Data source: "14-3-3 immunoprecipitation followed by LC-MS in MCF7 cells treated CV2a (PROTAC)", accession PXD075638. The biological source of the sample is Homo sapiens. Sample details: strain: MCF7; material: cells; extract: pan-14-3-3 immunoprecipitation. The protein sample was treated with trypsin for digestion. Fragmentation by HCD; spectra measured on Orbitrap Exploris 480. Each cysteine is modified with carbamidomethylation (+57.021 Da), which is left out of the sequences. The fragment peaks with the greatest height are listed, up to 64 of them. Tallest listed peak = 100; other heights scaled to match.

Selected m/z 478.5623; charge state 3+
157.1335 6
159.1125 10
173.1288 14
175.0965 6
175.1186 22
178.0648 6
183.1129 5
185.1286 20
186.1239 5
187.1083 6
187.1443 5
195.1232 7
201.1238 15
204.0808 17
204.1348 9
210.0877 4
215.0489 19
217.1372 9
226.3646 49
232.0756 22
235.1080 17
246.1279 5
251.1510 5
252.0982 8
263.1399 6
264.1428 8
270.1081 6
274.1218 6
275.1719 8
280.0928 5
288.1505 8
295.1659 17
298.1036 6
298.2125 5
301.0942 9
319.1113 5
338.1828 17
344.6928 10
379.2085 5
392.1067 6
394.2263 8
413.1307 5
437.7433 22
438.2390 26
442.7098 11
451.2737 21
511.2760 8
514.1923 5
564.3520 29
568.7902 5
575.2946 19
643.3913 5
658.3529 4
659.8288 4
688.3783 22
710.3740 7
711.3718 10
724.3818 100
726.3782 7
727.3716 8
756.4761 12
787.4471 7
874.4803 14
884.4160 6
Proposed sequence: DQ(-17.03)ADFSVLHYAGK
Conf.: 70%
Other candidates: other (prob. 30%)
Neutral mass: 1432.665 Da
Fragment ions: 204.1348 -> y2, 275.1719 -> y3, 438.2390 -> y4, 575.2946 -> y5, 288.1505 -> y5++, 688.3783 -> y6, 344.6928 -> y6++, 787.4471 -> y7, 394.2263 -> y7++, 874.4803 -> y8, 437.7433 -> y8++, 511.2760 -> y9++, 568.7902 -> y10++, 659.8288 -> y12++, 298.1036 -> b3, 413.1307 -> b4, 186.1239 -> y2-H2O, 187.1083 -> y2-NH3, 280.0928 -> b3-H2O, 270.1081 -> a3